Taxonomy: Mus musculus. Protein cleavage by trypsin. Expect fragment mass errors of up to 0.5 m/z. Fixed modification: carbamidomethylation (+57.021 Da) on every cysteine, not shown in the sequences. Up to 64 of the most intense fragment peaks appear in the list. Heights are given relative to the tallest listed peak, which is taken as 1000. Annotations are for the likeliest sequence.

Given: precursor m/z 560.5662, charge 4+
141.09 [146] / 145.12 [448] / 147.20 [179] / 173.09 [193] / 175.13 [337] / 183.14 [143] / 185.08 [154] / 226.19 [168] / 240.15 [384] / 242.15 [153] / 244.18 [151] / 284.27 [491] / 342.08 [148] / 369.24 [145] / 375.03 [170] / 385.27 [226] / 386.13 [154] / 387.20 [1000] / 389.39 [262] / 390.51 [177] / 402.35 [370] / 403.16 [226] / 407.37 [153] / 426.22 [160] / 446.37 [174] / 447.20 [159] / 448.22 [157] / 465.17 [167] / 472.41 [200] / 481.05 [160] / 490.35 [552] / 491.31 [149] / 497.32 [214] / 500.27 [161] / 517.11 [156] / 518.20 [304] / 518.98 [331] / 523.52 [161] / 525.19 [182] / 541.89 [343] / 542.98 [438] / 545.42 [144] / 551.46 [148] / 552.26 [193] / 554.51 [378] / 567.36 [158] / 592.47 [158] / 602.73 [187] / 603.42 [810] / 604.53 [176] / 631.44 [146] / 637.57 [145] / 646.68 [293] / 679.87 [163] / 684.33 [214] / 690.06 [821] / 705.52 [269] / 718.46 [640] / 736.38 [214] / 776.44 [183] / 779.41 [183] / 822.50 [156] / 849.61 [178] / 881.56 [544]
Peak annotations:
175.13	y1
567.36	y4
284.27	y4^2
779.41	y6
490.35	y8^2
554.51	y10^2
402.35	y11^3
646.68	y12^2
822.50	y16^2
690.06	y20^3
173.09	b2
497.32	b5
518.20	b11^2
145.12	a2
242.15	a3
602.73	b13^2 or y11^2
Leading candidate: TAPARVPALASPAGSLPDHVRR [0.99]
Formula: C97H163N33O28 | Calculated monoisotopic mass: 2238.2345 Da | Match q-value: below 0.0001 | Organism: Mus musculus | Neutral mass: 2238.236 Da